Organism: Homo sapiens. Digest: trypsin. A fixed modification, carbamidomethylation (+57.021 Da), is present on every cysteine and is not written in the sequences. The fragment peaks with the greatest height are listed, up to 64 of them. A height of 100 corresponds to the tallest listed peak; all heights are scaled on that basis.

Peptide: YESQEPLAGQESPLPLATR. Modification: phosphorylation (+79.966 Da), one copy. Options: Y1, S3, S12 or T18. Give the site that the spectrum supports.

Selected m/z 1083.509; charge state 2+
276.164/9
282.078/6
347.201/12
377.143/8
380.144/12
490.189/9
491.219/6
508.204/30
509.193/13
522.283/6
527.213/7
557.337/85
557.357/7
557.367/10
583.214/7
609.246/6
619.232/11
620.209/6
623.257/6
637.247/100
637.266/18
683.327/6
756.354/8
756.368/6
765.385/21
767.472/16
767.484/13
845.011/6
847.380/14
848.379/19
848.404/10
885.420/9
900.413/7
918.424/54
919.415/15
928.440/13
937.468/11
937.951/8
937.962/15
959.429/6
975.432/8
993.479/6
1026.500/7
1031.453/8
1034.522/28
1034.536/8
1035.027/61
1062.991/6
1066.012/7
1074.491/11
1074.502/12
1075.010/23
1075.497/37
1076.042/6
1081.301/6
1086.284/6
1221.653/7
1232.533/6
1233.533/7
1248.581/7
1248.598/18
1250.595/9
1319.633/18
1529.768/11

Placement on S12 fits y3 at 347.201, y5 at 557.337 and y7 at 767.472; placement on T18 does not. A modification at S12 accounts for b4 at 508.204, b5 at 637.247 and b8 at 918.424, whereas one at S3 does not. Ion(s) b4 at 508.204, b5 at 637.247 and b8 at 918.424: match for S12, no match for Y1. It sits on S12: YESQEPLAGQES(ph)PLPLATR.

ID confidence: 99%
Peak assignments: 276.16 [y2] | 347.20 [y3] | 380.14 [b3] | 490.19 [b4-18] | 508.20 [b4] | 557.34 [y5] | 609.25 [a5] | 619.23 [b5-18] | 620.21 [b5-17] | 637.25 [b5] | 765.39 [y14^2] | 767.47 [y7] | 847.38 [b7] | 885.42 [y16-17^2] | 900.41 [b8-18] | 918.42 [b8] | 928.44 [y17-18^2] | 937.47 [y17^2] | 937.96 [y17^2 13C] | 975.43 [b9] | 993.48 [y18-17^2] | 1034.52 [precursor-98^2] | 1035.03 [precursor-98^2 13C] | 1074.50 [precursor-18^2] | 1075.01 [precursor-17^2] | 1221.65 [y12-98] | 1232.53 [b11] | 1233.53 [b11 13C] | 1248.60 [y11] | 1319.63 [y12] | 1529.77 [y14]